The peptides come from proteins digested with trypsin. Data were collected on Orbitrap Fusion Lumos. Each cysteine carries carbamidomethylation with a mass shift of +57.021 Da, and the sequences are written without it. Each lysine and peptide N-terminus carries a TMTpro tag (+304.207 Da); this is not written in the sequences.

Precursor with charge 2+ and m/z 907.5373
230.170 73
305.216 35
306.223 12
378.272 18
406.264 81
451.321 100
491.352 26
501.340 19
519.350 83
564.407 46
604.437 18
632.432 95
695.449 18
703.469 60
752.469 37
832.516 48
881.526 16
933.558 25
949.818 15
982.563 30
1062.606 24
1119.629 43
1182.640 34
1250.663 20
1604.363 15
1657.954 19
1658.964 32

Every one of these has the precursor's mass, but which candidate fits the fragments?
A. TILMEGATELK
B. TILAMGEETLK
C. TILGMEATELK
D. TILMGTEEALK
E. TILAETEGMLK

Option E: TILAETEGMLK.

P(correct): 0.99
Annotated peaks: cleaved tag (305.216) | a1 (378.272) | b1 (406.264) | y1 (451.321) | a2 (491.352) | b2-H2O (501.340) | b2 (519.350) | y2 (564.407) | a3 (604.437) | b3 (632.432) | y3 (695.449) | b4 (703.469) | y4 (752.469) | b5 (832.516) | b6 (933.558) | y6 (982.563) | b7 (1062.606) | b8 (1119.629) | y8 (1182.640) | b9 (1250.663)